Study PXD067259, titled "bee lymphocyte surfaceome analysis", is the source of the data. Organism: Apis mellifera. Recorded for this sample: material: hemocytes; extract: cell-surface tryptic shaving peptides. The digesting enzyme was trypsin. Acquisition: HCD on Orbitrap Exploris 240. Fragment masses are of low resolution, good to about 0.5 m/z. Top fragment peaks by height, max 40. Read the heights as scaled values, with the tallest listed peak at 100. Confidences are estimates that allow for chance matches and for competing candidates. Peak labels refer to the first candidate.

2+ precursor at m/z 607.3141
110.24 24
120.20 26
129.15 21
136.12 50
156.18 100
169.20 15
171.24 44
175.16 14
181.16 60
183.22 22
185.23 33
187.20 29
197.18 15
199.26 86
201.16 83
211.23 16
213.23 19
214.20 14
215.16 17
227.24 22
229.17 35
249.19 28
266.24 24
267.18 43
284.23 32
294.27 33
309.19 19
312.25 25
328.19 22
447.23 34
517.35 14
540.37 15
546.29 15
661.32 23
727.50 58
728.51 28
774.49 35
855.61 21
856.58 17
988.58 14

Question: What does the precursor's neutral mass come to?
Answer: (m/z − 1.00728) × 2 = 1212.614 Da.

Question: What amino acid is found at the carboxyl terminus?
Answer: H, that is, histidine.

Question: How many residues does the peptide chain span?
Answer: 11 residues long.

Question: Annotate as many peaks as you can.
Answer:
156.18 → y1 +H
284.23 → y2 +Q
447.23 → y3 +Y
546.29 → y4 +V
661.32 → y5 +D
774.49 → y6 +L
988.58 → y8 +TI
129.15 → b2 +GA
266.24 → y2-H2O
267.18 → y2-NH3
309.19 → b4-H2O
110.24 → imm. H
136.12 → imm. Y

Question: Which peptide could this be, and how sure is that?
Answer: {"GAPTILDVYQH": 0.99}

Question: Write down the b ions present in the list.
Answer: b2.

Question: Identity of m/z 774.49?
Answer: m/z 774.49 corresponds to y6, i.e. the last 6 residues (LDVYQH), charge 1+.